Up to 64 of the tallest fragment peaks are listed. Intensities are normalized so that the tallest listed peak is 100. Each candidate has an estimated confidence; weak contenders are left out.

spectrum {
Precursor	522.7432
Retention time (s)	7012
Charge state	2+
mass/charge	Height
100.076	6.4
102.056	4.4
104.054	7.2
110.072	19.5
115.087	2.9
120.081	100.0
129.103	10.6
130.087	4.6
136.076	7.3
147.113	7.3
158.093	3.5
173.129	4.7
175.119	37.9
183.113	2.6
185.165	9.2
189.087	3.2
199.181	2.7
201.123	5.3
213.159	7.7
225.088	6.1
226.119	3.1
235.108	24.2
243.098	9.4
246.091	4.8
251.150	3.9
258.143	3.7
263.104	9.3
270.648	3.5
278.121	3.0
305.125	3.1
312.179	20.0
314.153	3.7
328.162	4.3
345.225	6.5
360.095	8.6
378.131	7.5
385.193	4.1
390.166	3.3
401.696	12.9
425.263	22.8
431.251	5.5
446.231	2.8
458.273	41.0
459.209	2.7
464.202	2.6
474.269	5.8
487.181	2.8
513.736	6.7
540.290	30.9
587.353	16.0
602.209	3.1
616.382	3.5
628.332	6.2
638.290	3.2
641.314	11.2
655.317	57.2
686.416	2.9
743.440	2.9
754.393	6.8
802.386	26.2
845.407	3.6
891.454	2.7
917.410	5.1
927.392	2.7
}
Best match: (fo)-VDFDDIHR
Posterior probability: 0.85
Competing matches: n/a
PTMs: formylation on the N-terminus
Elemental formula: C45H65N13O16
Calculated monoisotopic mass: 1043.4672 Da
Mass error: +4.4 ppm
Intensity explained: 65%
Backbone bonds with an ion: 7 of 7
Precursor neutral mass: 1043.472 Da
Order not fixed by the main ion series: none
Marked peaks:
100.076  a1
110.072  immonium H
120.081  immonium F
158.093  y1-NH3
175.119  y1
225.088  b2-H2O
235.108  internal DF-CO
243.098  b2
251.150  internal IH
263.104  internal DF
270.648  y4++
312.179  y2
328.162  y5++
378.131  internal DFD
390.166  b3
401.696  y6++
425.263  y3
459.209  y7++
487.181  b4-H2O
513.736  parent-H2O++
540.290  y4
602.209  b5-H2O
638.290  y5-NH3
655.317  y5
802.386  y6
917.410  y7

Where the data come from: The sample was prepared from Homo sapiens. Sample conditions: run type: pooled QC; method: Q Exactive HF-X, label-free data-dependent acquisition, unfractionated. Proteolysis: trypsin. Peptide fragmentation: HCD.